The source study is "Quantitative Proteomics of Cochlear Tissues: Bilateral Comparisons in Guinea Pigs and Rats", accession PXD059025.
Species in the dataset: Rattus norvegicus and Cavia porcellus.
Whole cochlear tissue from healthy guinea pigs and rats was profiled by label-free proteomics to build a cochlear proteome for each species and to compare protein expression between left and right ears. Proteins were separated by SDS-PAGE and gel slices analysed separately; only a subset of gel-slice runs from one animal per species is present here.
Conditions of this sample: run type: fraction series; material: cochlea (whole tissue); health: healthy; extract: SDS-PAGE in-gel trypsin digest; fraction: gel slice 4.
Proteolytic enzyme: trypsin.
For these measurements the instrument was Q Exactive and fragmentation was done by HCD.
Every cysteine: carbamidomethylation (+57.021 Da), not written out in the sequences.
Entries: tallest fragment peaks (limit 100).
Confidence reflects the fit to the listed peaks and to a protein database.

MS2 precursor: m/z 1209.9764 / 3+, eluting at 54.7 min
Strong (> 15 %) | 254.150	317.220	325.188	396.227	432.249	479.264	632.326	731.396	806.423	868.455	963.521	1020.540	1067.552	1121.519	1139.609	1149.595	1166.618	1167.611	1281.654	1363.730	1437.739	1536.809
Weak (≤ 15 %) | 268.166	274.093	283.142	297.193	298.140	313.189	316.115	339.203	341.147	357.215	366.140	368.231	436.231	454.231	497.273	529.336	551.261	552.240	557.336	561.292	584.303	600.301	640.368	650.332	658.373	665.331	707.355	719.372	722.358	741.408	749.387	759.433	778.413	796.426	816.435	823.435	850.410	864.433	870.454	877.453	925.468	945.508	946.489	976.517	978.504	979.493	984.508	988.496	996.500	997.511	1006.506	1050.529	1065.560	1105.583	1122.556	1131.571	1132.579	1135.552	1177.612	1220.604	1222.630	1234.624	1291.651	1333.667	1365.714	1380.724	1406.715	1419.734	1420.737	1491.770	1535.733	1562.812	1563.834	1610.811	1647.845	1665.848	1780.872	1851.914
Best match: KLDSLTTGFGFPVGAATLADEVGVDVAQHVAEDLGK
Confidence: highly likely
Close rivals: n/a
Matched intensity: 67%; Cleavages seen: 28 of 35; Taxon: Cavia porcellus; Order taken from the database: K1-D3, S4-L5, P12-V13, T17-L18, L34-K36
What each peak is: 254.150 internal PVG; 316.115 internal ADE; 317.220 y3+; 325.188 internal PVGA; 339.203 b3-H2O+; 357.215 b3+; 396.227 internal PVGAA; 432.249 y4+; 436.231 internal VAQH; 497.273 internal PVGAAT; 529.336 a5+; 557.336 b5+; 561.292 y5+; 584.303 b11++; 632.326 y6+; 640.368 b6-H2O+; 658.373 b6+; 719.372 y14++; 731.396 y7+; 741.408 b7-H2O+; 759.433 b7+; 816.435 b8+; 823.435 b17-H2O++; 868.455 y8+; 945.508 b9-H2O+; 946.489 b9-NH3+; 963.521 b9+; 978.504 y9-H2O+; 979.493 y9-NH3+; 996.500 y9+; 1020.540 b10+; 1050.529 y10-NH3+; 1067.552 y10+; 1139.609 a11+; 1149.595 b11-H2O+; 1166.618 y11+; 1167.611 b11+; 1222.630 b25-H2O++; 1281.654 y12+; 1363.730 b13+; 1380.724 y13+; 1406.715 y28++; 1419.734 y14-H2O+; 1420.737 b14+; 1437.739 y14+; 1491.770 b15+; 1536.809 y15+; 1562.812 b16+; 1647.845 y16-H2O+; 1665.848 y16+; 1780.872 y17+; 1851.914 y18+